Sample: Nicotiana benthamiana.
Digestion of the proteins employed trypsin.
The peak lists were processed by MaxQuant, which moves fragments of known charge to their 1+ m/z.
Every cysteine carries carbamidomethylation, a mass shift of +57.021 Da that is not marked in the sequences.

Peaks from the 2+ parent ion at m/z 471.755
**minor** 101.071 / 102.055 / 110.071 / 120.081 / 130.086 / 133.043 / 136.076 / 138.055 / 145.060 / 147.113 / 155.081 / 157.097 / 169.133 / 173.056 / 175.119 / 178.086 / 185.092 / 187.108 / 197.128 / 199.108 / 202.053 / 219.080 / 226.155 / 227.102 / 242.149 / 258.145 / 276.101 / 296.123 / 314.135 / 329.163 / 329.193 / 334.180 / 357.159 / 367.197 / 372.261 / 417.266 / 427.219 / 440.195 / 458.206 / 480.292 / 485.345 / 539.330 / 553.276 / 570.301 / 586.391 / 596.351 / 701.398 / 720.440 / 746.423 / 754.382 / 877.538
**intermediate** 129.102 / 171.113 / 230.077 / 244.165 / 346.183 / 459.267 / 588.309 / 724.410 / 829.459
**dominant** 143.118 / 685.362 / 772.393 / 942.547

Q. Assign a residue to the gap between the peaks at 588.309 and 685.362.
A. The step is 97.053; proline (P) has residue mass 97.053 and matches it.

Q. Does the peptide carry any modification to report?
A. The answer is no.

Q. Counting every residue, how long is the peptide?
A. 9 residues long.

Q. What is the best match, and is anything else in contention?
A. AVSPELGNR [99%]

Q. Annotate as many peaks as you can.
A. 102.055 is imm. E, 143.118 is a2+, 157.097 is int. SP-CO, 171.113 is b2+, 175.119 is y1+, 185.092 is int. SP, 187.108 is int. VS, 199.108 is int. PE-CO, 227.102 is int. PE, 258.145 is b3+, 296.123 is int. SPE-H2O, 314.135 is int. SPE, 334.180 is y6-H2O++, 346.183 is y3+, 427.219 is int. SPEL, 459.267 is y4+, 570.301 is y5-H2O+, 588.309 is y5+, 685.362 is y6+, 754.382 is y7-H2O+, 772.393 is y7+

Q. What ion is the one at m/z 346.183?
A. Assignment for m/z 346.183: y3+, i.e. the last 3 residues (GNR), charge 1+.

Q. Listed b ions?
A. b2 and b3.

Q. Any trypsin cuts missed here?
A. No, none.